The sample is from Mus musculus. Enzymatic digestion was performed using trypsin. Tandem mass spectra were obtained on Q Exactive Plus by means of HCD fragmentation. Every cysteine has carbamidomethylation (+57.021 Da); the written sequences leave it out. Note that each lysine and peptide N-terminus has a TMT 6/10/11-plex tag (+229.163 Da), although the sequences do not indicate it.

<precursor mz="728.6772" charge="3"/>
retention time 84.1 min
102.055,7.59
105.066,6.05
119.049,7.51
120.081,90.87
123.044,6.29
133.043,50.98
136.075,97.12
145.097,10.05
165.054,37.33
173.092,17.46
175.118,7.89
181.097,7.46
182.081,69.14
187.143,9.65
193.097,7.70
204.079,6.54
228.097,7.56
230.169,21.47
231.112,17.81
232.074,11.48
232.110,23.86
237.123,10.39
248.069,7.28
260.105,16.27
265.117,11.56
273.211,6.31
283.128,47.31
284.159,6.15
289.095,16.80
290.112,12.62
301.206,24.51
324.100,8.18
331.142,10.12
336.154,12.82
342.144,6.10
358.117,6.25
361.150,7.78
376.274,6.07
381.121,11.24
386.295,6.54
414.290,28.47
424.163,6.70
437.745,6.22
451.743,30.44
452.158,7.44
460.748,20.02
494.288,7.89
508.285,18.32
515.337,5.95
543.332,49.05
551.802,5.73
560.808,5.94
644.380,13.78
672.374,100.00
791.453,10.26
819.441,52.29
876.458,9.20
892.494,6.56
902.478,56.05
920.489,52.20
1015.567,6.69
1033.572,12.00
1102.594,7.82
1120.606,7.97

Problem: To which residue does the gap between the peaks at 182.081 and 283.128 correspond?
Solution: Subtraction gives 101.047, which matches the residue mass of threonine (T) (101.048).

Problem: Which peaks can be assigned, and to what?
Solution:
m/z 182.081: y1+ +Y
m/z 283.128: y2+ +T
m/z 301.206: b1+ +A
m/z 414.290: b2+ +I
m/z 543.332: b3+ +E
m/z 672.374: b4+ +E
m/z 819.441: b5+ +F
m/z 920.489: b6+ +T
m/z 1033.572: b7+ +L
m/z 1120.606: b8+ +S
m/z 265.117: y2-H2O+
m/z 336.154: y3-H2O+
m/z 902.478: b6-H2O+
m/z 1015.567: b7-H2O+
m/z 1102.594: b8-H2O+
m/z 273.211: a1+
m/z 386.295: a2+
m/z 515.337: a3+
m/z 644.380: a4+
m/z 892.494: a6+
m/z 145.097: internal AT-CO
m/z 173.092: internal AT
m/z 204.079: internal CA-CO
m/z 232.074: internal CA
m/z 232.110: internal CV-CO
m/z 248.069: internal SC
m/z 260.105: internal CV
m/z 289.095: internal CAG
m/z 324.100: internal YC
m/z 331.142: internal CVA
m/z 361.150: internal LSC
m/z 381.121: internal GYC
m/z 452.158: internal CAGY
m/z 102.055: Imm-E
m/z 120.081: Imm-F
m/z 133.043: Imm-C(cam)
m/z 136.075: Imm-Y
m/z 230.169: intact tag

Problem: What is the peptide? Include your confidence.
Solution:
#1 AIEEFTLSCAGYCVATY [0.99]

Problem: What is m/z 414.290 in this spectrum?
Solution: For m/z 414.290, the assignment is b2+: the first 2 residues (AI), charge 1+.